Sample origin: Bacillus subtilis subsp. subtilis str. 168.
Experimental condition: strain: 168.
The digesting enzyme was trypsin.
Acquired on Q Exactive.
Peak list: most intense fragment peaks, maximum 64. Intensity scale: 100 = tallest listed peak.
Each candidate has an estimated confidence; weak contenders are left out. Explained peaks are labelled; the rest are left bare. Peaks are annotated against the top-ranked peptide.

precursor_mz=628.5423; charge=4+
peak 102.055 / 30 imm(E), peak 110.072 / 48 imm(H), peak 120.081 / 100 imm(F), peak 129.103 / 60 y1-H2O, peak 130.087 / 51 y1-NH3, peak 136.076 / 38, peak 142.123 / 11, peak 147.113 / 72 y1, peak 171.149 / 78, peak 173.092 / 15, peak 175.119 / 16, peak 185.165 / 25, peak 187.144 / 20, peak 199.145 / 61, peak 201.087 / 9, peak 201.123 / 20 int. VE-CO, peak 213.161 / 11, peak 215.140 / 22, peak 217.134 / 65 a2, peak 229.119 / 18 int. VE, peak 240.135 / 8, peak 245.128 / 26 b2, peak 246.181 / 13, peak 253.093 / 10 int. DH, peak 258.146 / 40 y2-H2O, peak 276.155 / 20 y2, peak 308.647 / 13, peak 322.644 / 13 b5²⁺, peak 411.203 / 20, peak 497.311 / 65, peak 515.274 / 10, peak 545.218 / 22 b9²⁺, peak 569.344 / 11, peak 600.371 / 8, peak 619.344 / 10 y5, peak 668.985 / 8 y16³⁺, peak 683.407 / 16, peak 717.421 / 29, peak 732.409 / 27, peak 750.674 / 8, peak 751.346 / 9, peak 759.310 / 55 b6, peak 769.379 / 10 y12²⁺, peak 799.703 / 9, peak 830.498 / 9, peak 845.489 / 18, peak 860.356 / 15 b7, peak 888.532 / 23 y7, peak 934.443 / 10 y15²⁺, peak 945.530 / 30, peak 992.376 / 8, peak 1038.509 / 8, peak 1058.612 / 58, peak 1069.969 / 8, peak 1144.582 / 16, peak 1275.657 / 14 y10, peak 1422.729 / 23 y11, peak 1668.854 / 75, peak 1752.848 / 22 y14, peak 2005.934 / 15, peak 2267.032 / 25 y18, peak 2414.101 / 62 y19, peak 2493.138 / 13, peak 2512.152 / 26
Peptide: PFFDHDTNDFEEELRPFVEK (confidence 0.99)
Molecular formula: C115H159N27O37
Mass error: +0.4 ppm
Source protein: Methylthioribose kinase (mtnK, O31663)
Residues: 185-204
Species: Bacillus subtilis
Specificity: one end was not made by the enzyme
Order not shown by the fragments: F3-D4, L14-R15, P16-V18